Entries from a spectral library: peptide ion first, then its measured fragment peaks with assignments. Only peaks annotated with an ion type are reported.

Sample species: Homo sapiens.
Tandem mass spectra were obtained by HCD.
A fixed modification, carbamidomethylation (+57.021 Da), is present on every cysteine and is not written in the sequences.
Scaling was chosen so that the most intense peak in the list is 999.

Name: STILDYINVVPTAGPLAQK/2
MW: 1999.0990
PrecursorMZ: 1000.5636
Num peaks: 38
136.08 61 immonium Y
189.09 16 b2
258.15 30 y2-NH3
275.17 33 y2
284.16 176 b3-H2O
302.17 75 b3
342.20 75 internal ILD
346.21 32 y3
392.18 47 internal LDY
410.24 24 internal NVVP
415.26 44 b4
490.27 31 internal YINV
505.26 44 internal ILDY
512.27 51 b5-H2O
530.28 78 b5
537.31 17 internal PTAGPL
556.35 75 y5
613.37 149 y6
675.34 87 b6-H2O
684.41 85 y7
693.34 86 b6
785.45 33 y8
788.42 45 b7-H2O
806.43 34 b7
864.49 35 y9-H2O
865.49 37 y9-H2O isotope
882.51 999 y9
920.47 35 b8
981.58 456 y10
991.55 16 prec-H2O(2+)
1019.54 88 b9
1080.64 102 y11
1101.58 13 b10-NH3
1177.66 16 y12-NH3
1194.69 293 y12
1307.77 123 y13
1470.83 38 y14
1585.85 16 y15
Estimated probability: 0.99

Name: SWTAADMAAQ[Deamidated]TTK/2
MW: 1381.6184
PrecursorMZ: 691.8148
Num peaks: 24
129.10 105 y1-H2O
130.09 59 y1-NH3
147.11 168 y1
159.09 67 immonium W
173.09 113 internal TA
246.12 682 a2
248.16 53 y2
258.11 126 internal AAD
274.12 831 b2
349.21 64 y3
357.15 171 b3-H2O
375.17 164 b3
389.15 43 internal AADM
428.19 162 b4-H2O
478.25 140 y4
546.26 116 y11-H2O(2+)
549.29 117 y5
614.25 47 b6-H2O
620.32 229 y6
682.81 153 prec-H2O(2+)
751.36 282 y7
937.43 691 y9
1008.47 579 y10
1109.51 999 y11
Estimated probability: 0.99

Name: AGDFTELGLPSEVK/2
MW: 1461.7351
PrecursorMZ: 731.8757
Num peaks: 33
120.08 297 immonium F
129.07 75 b2
129.10 79 y1-H2O
130.09 63 y1-NH3
147.11 105 y1
167.08 48 internal PS-H2O
185.09 75 internal PS
221.13 39 internal FT-CO
231.12 108 internal FT-H2O
244.09 390 b3
246.18 153 y2
249.12 65 internal FT
296.12 112 internal PSE-H2O
314.13 175 internal PSE
357.22 58 y3-H2O
360.16 58 internal FTE-H2O
375.22 36 y3
378.17 44 internal FTE
413.20 213 internal PSEV
462.26 49 y4
474.20 67 b5-H2O
492.21 32 b5
541.30 80 y5-H2O
559.31 999 y5
603.24 87 b6-H2O
621.25 39 b6
672.40 119 y6
716.32 38 b7-H2O
729.41 631 y7
842.50 384 y8
886.43 34 b9-H2O
971.54 196 y9
1072.59 197 y10
Estimated probability: 0.99